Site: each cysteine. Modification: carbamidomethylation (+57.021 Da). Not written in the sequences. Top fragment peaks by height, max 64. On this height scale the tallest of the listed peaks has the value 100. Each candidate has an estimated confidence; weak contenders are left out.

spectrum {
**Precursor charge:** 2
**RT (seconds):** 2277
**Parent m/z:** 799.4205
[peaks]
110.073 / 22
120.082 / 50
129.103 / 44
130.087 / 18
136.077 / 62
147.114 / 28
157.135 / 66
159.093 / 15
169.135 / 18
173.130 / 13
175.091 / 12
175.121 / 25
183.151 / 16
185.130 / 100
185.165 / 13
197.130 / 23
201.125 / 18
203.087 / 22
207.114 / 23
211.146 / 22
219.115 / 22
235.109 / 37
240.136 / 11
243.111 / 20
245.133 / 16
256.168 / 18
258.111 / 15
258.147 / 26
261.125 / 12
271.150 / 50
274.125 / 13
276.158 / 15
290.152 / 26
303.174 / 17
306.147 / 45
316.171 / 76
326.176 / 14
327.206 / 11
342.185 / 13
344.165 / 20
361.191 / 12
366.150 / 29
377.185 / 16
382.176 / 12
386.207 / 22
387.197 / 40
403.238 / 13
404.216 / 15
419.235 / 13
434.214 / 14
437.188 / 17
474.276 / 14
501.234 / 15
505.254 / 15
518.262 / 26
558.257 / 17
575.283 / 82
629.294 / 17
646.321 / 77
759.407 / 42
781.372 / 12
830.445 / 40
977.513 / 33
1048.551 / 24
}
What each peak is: y(1) 147.114 | y(2) 276.158 | y(3) 404.216 | y(4) 518.262 | y(5) 575.283 | y(6) 646.321 | y(7) 759.407 | y(8) 830.445 | y(9) 977.513 | y(10) 1048.551 | b(2) 185.130 | b(3) 316.171 | y(1)-H2O 129.103 | y(1)-NH3 130.087 | y(2)-H2O 258.147 | y(3)-H2O 386.207 | y(4)-NH3 501.234 | y(5)-NH3 558.257 | y(6)-NH3 629.294 | a(2) 157.135 | internal-MA-CO 175.091 | internal-MA 203.087 | internal-AY-CO 207.114 | internal-AF 219.115 | internal-AY 235.109 | internal-NQ 243.111 | internal-LM 245.133 | internal-ALA 256.168 | internal-QE 258.111 | internal-AFA 290.152 | internal-AYA 306.147 | internal-MAY 366.150 | internal-AFAL 403.238 | internal-MAYA 437.188 | imm. F 120.082 | imm. Y 136.077
Candidate: ALMAYAFALAGNQEK [99%]
Chemical formula: C72H112N18O21S; Precursor error: +18.4 ppm; Explained intensity: 71%; Observed mass: 1596.826 Da

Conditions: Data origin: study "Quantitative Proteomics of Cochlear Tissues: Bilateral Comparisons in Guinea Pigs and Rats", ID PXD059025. Organisms in this study: Rattus norvegicus and Cavia porcellus. The sample: run type: fraction series; material: cochlea (whole tissue); health: healthy; extract: SDS-PAGE in-gel trypsin digest; fraction: gel slice 2. The peptides come from proteins digested with trypsin. MS instrument: Q Exactive | fragmentation: HCD.